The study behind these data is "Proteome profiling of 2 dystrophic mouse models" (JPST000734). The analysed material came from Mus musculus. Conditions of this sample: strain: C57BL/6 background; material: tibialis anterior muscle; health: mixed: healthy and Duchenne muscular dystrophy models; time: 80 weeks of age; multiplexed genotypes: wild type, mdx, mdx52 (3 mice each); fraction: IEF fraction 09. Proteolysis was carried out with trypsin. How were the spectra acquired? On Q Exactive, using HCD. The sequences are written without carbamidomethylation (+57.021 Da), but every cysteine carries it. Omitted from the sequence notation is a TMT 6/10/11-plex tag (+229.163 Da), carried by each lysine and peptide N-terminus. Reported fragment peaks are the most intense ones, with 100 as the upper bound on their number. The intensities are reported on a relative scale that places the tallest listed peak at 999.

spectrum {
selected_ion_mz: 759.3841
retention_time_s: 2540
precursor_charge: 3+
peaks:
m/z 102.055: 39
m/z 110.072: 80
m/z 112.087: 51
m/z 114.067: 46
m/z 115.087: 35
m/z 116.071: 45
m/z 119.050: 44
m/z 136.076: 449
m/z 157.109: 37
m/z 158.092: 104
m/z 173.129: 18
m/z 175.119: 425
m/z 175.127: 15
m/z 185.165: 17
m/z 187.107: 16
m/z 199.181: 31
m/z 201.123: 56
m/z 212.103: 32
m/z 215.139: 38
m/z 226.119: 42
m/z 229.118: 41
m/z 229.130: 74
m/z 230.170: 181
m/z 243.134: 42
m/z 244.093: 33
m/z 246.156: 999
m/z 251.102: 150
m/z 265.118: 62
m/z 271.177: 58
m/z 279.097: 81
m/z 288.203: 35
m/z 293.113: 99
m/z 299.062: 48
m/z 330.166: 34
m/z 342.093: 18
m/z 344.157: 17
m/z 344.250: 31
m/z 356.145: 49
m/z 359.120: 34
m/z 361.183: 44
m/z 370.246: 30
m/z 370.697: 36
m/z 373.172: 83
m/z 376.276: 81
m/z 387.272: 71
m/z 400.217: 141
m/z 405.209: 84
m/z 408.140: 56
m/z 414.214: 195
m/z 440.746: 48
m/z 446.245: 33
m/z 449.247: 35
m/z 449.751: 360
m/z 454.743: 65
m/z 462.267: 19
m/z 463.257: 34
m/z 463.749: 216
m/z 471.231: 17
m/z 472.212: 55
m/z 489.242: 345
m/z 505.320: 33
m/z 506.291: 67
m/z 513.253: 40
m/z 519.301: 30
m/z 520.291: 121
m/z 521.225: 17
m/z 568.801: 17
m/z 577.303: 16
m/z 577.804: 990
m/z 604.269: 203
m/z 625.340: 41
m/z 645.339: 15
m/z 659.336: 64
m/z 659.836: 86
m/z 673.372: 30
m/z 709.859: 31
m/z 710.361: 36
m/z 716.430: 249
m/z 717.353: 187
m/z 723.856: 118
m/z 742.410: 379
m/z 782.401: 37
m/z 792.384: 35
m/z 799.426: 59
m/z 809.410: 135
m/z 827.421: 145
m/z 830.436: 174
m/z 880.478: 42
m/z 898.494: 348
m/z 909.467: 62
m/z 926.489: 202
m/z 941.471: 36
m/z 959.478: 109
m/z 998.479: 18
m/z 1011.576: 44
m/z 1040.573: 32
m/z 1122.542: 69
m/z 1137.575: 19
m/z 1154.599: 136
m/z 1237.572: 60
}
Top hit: RAED(-18.01)GSVIDYELIDQDAR
Certainty: 70%
Other contenders: RAE(-18.01)DGSVIDYELIDQDAR (10%)
The site of the modification is ambiguous.
Measured neutral mass: 2275.130 Da
Annotation, taking the likeliest candidate:
246.156 y2
577.804 b9++
136.076 immonium Y
175.119 y1
898.494 a7
489.242 y4
463.749 b7++
604.269 y5
926.489 b7
414.214 b6++
717.353 y6
230.170 whole tag
830.436 y7
251.102 DY-CO internal
827.421 b6
1154.599 b9
809.410 b6-H2O
520.291 b8++
723.856 b11++
959.478 y8
158.092 y1-NH3
293.113 YE internal
659.836 b10++ isotope
405.209 b6-H2O++
279.097 DY internal
229.130 y2-NH3
1122.542 y9
454.743 b7-H2O++
659.336 b10++
265.118 YE-CO internal
909.467 b7-NH3
1237.572 y10
799.426 a6
408.140 DYE internal
201.123 ID-CO internal
472.212 y4-NH3
112.087 immonium R-NH3
361.183 y3
243.134 EL internal
229.118 ID internal
102.055 immonium E
215.139 EL-CO internal
157.109 y1-H2O
941.471 y8-H2O
370.697 b5++
359.120 DQD internal
244.093 DQ internal
1137.575 b9-NH3
521.225 IDYE internal
568.801 b9-H2O++
344.157 y3-NH3
471.231 y4-H2O
187.107 SV internal